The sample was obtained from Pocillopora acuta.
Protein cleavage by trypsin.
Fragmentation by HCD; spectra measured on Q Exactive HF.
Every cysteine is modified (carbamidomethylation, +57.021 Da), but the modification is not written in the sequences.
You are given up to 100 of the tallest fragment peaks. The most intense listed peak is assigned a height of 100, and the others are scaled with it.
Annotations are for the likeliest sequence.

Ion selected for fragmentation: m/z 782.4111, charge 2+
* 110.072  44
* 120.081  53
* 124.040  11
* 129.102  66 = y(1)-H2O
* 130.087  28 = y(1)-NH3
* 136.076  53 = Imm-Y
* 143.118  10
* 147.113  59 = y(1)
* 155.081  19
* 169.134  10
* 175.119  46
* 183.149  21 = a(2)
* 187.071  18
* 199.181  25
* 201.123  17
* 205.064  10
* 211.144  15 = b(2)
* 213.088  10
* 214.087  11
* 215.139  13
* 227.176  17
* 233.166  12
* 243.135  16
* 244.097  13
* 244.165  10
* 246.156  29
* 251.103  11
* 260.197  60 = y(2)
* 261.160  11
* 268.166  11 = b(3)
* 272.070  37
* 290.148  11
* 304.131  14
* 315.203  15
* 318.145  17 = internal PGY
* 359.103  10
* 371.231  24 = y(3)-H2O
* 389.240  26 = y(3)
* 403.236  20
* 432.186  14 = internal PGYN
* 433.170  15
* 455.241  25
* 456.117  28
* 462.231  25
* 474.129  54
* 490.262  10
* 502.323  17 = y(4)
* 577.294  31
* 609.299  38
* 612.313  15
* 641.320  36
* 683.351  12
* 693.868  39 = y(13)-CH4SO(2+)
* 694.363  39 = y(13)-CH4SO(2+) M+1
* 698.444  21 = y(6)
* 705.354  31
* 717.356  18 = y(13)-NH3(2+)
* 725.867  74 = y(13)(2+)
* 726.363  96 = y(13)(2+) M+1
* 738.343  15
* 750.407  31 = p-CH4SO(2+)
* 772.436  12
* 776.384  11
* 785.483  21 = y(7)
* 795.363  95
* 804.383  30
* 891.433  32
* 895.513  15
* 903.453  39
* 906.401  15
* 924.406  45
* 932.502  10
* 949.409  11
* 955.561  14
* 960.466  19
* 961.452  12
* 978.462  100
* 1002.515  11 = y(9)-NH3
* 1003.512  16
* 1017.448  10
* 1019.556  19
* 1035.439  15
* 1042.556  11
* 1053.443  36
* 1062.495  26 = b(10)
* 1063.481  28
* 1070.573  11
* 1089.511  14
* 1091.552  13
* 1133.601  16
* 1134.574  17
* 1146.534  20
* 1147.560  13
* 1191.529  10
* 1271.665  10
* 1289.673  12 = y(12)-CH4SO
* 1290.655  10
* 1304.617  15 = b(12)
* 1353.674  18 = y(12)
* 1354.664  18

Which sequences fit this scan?
IPGYNSM[Oxidation]SPVIELK 99%
Probably co-isolated: AFVHWYVGEGM[Oxidation]EEGEFSEAR, 3+, precursor 782.68. Ions: y(1) 175.119, y(2) 246.156, b(4) 455.241, y(4) 462.231, y(5) 609.299, b(5) 641.320, y(6) 738.343, y(7) 795.363, b(6) 804.383, b(7) 903.453, y(8) 924.406, y(9) 1053.443, b(9) 1089.511, b(10) 1146.534